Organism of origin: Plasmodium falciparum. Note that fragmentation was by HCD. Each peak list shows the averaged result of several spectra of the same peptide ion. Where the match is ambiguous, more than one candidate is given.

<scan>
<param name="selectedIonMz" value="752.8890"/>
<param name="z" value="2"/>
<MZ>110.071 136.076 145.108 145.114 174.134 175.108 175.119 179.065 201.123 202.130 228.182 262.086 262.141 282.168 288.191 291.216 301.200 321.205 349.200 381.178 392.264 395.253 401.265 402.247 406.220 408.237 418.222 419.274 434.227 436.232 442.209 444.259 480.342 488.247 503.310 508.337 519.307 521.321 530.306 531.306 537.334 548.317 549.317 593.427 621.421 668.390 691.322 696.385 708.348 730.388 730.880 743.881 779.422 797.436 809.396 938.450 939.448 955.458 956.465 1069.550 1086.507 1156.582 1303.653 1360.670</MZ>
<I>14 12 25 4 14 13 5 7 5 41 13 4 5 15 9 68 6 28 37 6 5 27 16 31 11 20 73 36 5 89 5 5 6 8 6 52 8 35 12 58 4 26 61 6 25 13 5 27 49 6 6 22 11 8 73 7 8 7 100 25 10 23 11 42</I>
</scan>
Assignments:
y1 +K(+144.10)	291.216
y2 +Q	419.274
y3 +E	548.317
y4 +C(+57.02)	708.348
y5 +T	809.396
y6 +F	956.465
y7 +I	1069.550
y8 +S	1156.582
y9 +F	1303.653
b1 +(+144.10)-G	202.130
b2 +F	349.200
b3 +S	436.232
b4 +I	549.317
b5 +F	696.385
b6 +T	797.436
b8 +C(+57.02)E	1086.507
y2-H2O	401.265
y2-NH3	402.247
y3-H2O	530.306
y4-NH3	691.322
y6-H2O	938.450
b3-H2O	418.222
b4-H2O	531.306
b6-H2O	779.422
b7-H2O	939.448
a1	174.134
a2	321.205
a3	408.237
a4	521.321
a5	668.390
precursor-H2O²⁺	743.881
SI internal	201.123
TC(+57.02) internal	262.086
intact tag	145.108
ID: (+144.10)-GFSIFTC(+57.02)EQK(+144.10)
Estimated confidence: 0.99
Other contenders: nothing close
Modified residues: an iTRAQ 4-plex tag on the N-terminus, carbamidomethylation on C7 and an iTRAQ 4-plex tag on K10 | Molecular formula: C62[13C]6H105N15[15N]2O19S | Matched intensity: 76% | Backbone bonds with an ion: 9 of 9